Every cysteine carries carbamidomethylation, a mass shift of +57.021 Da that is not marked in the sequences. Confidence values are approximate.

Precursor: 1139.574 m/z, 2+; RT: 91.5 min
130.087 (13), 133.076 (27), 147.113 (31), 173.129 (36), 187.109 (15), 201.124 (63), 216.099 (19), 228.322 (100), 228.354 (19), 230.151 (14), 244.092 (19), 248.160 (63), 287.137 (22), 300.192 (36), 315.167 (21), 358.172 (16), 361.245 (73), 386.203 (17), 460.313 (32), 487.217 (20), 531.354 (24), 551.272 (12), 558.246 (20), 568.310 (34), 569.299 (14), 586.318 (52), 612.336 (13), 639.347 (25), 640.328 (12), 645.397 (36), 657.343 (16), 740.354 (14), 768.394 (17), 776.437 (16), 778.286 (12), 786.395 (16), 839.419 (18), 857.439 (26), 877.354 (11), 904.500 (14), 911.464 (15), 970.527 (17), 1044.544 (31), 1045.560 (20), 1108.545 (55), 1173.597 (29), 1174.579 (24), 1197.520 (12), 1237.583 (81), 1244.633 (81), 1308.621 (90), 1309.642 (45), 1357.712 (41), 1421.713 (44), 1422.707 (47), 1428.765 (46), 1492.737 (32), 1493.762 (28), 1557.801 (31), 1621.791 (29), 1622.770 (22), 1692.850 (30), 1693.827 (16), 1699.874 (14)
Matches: {"SIVSQAAEALAEGM[Oxidation]QMNAVLTK": "confident, 98%"}
Intensity explained: 72%
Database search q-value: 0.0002
From protein: Tfp pilus assembly protein PilV (NCTC10529_01294, A0AAX2J533)
Species: Kingella kingae
Observed mass: 2277.133 Da
Residues the ladder does not order: S1-I2, S4-A6, G13-M14
Matched peaks: 130.09 y1-NH3, 147.11 y1, 173.13 a2, 187.11 int. VS, 201.12 b2, 216.10 int. SQ, 230.15 y2-H2O, 248.16 y2, 287.14 int. SQA, 300.19 b3, 315.17 int. VSQ, 358.17 int. SQAA, 361.25 y3, 386.20 int. VSQA, 460.31 y4, 531.35 y5, 568.31 b6-H2O, 569.30 b6-NH3, 586.32 b6, 639.35 b7-H2O, 640.33 b7-NH3, 645.40 y6, 768.39 b8-H2O, 776.44 y7, 786.40 b8, 839.42 b9-H2O, 857.44 b9, 904.50 y8, 970.53 b10, 1108.55 y10, 1173.60 y11-CH4SO, 1237.58 y11, 1244.63 y12-CH4SO, 1308.62 y12, 1357.71 y13-CH4SO, 1421.71 y13, 1422.71 y13 isotope, 1492.74 y14, 1557.80 y15-CH4SO, 1621.79 y15, 1692.85 y16, 1699.87 y17-CH4SO

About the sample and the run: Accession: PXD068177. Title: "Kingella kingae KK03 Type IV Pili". Sample organism: Kingella kingae PYKK081. The sample: strain: KK03; genotype: wild type; material: purified type IV pili; medium: chocolate agar. The enzyme used for digestion was trypsin. Instrument for these spectra: Orbitrap Exploris 480.